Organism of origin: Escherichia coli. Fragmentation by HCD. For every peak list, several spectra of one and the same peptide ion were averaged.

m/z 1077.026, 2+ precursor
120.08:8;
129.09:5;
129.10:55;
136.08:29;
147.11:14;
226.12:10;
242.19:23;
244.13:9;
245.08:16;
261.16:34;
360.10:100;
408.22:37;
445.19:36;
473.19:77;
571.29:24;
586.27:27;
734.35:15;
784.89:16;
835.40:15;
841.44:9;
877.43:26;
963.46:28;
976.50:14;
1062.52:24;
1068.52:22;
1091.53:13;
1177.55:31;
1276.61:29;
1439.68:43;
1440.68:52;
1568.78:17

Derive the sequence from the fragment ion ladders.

Precursor at m/z 1077.026 and 2+, hence neutral mass 2152.037 Da.

We read the y series from the C-terminus, starting from water plus a proton (19.018):
y1 147.11: +128.09 = K
y2 261.16: +114.05 = N
y3 408.22: +147.06 = F
y4 571.29: +163.07 = Y
y5 734.35: +163.06 = Y
y6 835.40: +101.05 = T
y 963.46: +128.06 = possibly Q, or A + G
y 1062.52: +99.06 = V
y 1177.55: +115.03 = D
y 1276.61: +99.06 = V
y 1439.68: +163.07 = Y
Gap between the last y ion and the whole peptide (MH+): 713.36 = a gap of unknown composition

b ladder from the N-terminus, baseline proton = 1.007:
b2 245.08: +244.07 = possibly D + E, or M(+15.99) + P
b3 360.10: +115.02 = D
b4 473.19: +113.09 = L/I
b5 586.27: +113.08 = L/I
b7 877.43: +291.16 = possibly K + Y
b8 976.50: +99.07 = V
b9 1091.53: +115.03 = D

b 586.27 plus y 1439.68 differs from the neutral mass plus two protons by 128.10 = K

What the steps support is <244.07>DLLKYVDV<128.06>TYYFNK; they leave the rest open. I and L are not distinguished.

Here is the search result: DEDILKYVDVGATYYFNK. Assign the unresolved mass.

- DE: calculated 244.070, observed 244.07
- GA: calculated 128.059, observed 128.06
Calculated mass 2152.036 Da; observed 2152.037 Da.

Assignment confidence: very high
Marked peaks: 120.08: Imm-F, 129.10: y1-H2O, 136.08: Imm-Y, 147.11: y1, 242.19: int. LK, 244.13: y2-NH3, 245.08: b2, 261.16: y2, 360.10: b3, 408.22: y3, 445.19: a4, 473.19: b4, 571.29: y4, 586.27: b5, 734.35: y5, 835.40: y6, 877.43: b7, 963.46: y8, 976.50: b8, 1062.52: y9, 1068.52: parent-NH3++, 1091.53: b9, 1177.55: y10, 1276.61: y11, 1439.68: y12, 1440.68: y12 isotope